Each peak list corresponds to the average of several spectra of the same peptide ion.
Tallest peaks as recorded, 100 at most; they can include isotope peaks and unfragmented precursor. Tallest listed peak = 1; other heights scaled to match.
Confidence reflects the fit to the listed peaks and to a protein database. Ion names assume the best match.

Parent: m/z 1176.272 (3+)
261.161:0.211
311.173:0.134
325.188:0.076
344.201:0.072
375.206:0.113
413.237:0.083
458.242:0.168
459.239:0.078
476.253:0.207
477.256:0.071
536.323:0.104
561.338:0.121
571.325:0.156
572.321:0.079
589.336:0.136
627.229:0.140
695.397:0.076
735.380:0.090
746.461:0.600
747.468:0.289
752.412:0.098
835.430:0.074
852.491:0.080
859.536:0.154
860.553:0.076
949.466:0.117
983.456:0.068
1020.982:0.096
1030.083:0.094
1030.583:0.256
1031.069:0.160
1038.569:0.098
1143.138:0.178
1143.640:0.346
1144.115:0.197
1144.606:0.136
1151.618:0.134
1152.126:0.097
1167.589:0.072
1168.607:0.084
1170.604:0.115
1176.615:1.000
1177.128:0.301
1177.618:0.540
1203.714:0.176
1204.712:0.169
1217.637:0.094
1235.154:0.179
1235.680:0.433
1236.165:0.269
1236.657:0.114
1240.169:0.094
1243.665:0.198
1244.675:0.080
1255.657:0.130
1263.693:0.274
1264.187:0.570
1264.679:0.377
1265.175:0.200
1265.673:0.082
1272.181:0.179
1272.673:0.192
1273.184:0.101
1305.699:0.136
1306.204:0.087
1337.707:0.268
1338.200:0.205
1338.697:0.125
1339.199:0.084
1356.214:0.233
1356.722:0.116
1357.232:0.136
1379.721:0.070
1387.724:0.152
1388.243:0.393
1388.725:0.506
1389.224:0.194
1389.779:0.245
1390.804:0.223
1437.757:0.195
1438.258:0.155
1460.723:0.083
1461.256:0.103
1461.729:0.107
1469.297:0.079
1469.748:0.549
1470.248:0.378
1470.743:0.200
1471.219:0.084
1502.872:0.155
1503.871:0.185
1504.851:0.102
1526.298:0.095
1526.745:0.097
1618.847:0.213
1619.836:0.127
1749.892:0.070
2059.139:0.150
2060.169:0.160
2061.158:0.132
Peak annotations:
261.16,b2
325.19,int PLN
375.21,b3
458.24,b4-18
459.24,b4-17
476.25,b4
477.26,b4 isotope
536.32,y4
561.34,a5
571.33,b5-18
572.32,b5-17
589.34,b5
695.40,y11^2+
735.38,b6-17
746.46,y6
747.47,y6 isotope
752.41,b6
835.43,b7-18
859.54,y7
860.55,y7 isotope
983.46,b8-17
1030.58,y17^2+
1031.07,y17^2+ isotope
1143.64,y19^2+
1170.60,precursor-17^3+
1203.71,y10
1204.71,y10 isotope
1235.68,y21^2+
1236.17,y21^2+ isotope
1236.66,y21^2+ 2nd isotope
1255.66,y22-17^2+
1264.19,y22^2+
1264.68,y22^2+ isotope
1265.18,y22^2+ 2nd isotope
1265.67,y22^2+ 3rd isotope
1305.70,y23-64^2+
1306.20,y23-64^2+ isotope
1337.71,y23^2+
1338.20,y23^2+ isotope
1338.70,y23^2+ 2nd isotope
1339.20,y23^2+ 3rd isotope
1356.21,y24-64^2+
1356.72,y24-64^2+ isotope
1357.23,y24-64^2+ 2nd isotope
1379.72,y24-17^2+
1388.24,y24^2+
1388.73,y24^2+ isotope
1389.22,y24^2+ 2nd isotope
1389.78,y11
1390.80,y11 isotope
1437.76,y25-64^2+
1438.26,y25-64^2+ isotope
1460.72,y25-18^2+
1461.26,y25-17^2+
1469.75,y25^2+
1470.25,y25^2+ isotope
1470.74,y25^2+ 2nd isotope
1502.87,y12
1503.87,y12 isotope
1504.85,y12 2nd isotope
1526.30,y26^2+
2060.17,y17
2061.16,y17 isotope
Candidate peptides: {"FLNTLYTM[+15.9949]GPSPEPN[+0.9840]MTILWSEKLPLNFKK": "more likely than not", "FLNTLYTMGPSPEPN[+0.9840]M[+15.9949]TILWSEKLPLNFKK": "less likely"}
Localization is not certain.
Protein's organism: Escherichia coli

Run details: Organism(s): Escherichia coli. Fragmentation: HCD.